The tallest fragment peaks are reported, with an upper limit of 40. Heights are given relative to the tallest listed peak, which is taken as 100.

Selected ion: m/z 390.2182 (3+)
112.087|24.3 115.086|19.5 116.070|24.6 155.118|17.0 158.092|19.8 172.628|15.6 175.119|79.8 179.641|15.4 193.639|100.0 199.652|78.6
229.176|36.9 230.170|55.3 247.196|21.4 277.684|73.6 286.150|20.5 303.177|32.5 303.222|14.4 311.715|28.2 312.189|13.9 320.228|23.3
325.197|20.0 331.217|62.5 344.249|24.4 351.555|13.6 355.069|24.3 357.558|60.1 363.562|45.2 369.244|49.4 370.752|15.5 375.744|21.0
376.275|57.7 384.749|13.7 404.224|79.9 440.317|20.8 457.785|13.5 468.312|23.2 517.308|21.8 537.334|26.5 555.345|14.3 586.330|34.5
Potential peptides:
- [+229.1629]-RVS[+79.9663]LTQR | 99%
Modifications: a TMT 6/10/11-plex tag on the N-terminus and phosphorylation on S3; Calculated mass: 1167.6328 Da; Error: -0.0 ppm; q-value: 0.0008; Source protein: Protein phosphatase 1 regulatory subunit 16A (PPP1R16A, Q96I34); Residues the ladder does not order: V2-S3
What each peak is:
112.087: imm(R-NH3)
158.092: y1-NH3
175.119: y1
193.639: b1²⁺
230.170: cleaved tag
277.684: b3-H3PO4²⁺
286.150: y2-NH3
303.177: y2
357.558: parent-H3PO4³⁺
384.749: b5-H3PO4²⁺
404.224: y3
468.312: b2-NH3
517.308: y4
586.330: y5-H3PO4

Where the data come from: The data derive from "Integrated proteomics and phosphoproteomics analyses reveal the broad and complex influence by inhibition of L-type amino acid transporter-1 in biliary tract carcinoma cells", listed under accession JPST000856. Source species: Homo sapiens. The sample: strain: KKU-213; material: biliary tract cancer cells; extract: IMAC phosphopeptide enrichment. Digestion of the proteins employed trypsin. Instrument for these spectra: Q Exactive.